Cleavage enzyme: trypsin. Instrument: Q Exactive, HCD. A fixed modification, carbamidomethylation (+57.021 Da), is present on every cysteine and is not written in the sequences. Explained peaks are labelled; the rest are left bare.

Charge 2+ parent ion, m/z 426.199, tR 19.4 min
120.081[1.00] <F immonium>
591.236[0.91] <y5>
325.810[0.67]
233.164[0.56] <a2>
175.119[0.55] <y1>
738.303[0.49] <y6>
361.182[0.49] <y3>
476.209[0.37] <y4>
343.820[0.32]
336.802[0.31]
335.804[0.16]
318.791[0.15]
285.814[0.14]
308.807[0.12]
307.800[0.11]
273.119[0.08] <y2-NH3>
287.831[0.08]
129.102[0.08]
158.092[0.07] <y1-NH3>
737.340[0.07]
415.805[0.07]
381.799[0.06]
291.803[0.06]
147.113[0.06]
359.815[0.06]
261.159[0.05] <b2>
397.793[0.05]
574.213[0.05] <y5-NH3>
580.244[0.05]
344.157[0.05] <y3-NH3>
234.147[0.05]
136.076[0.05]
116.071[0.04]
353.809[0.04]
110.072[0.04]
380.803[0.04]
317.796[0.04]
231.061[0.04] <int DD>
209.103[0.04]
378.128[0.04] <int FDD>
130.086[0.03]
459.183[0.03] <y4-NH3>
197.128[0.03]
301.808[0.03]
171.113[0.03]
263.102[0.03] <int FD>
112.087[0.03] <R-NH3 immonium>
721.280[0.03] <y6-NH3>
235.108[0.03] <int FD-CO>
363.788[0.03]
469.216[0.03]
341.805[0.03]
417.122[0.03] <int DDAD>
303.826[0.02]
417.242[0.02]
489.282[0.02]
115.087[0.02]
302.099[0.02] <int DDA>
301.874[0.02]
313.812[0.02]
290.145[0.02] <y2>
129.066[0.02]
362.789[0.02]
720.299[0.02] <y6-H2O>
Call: LFDDADR
Estimated probability: 99%
Molecular formula: C36H54N10O14
Calculated monoisotopic mass: 850.3821 Da
Share of listed intensity explained: 60%
Bonds covered: 6 of 6
Observed mass: 850.383 Da
Order taken from the database: none